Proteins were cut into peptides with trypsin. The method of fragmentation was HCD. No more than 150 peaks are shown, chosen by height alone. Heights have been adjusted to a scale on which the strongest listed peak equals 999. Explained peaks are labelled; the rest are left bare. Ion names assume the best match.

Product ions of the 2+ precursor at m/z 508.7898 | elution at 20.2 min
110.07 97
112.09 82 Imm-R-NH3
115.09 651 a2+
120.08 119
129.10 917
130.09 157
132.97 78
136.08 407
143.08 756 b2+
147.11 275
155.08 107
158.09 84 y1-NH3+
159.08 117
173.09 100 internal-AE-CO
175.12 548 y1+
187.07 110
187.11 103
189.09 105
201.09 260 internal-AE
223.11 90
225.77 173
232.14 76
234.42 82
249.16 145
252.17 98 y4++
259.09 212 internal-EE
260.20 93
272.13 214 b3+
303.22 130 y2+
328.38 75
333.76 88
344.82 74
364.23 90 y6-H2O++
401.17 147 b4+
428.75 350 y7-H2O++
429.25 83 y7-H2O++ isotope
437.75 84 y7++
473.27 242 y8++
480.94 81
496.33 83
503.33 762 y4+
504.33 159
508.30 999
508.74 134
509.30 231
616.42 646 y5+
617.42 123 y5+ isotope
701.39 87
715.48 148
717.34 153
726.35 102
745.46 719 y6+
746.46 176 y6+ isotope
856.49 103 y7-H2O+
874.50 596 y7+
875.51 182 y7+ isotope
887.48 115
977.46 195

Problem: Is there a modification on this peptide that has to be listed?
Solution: None to report.

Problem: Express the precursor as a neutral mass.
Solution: It is 1015.565 Da, since (m/z − 1.00728) × 2 gives that value.

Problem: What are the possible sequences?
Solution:
- AAEEISLKR [99%]

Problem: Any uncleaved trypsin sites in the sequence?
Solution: 1, located after K8.

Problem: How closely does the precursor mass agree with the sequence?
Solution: A theoretical m/z of 508.7904 puts the error at -1.1 ppm.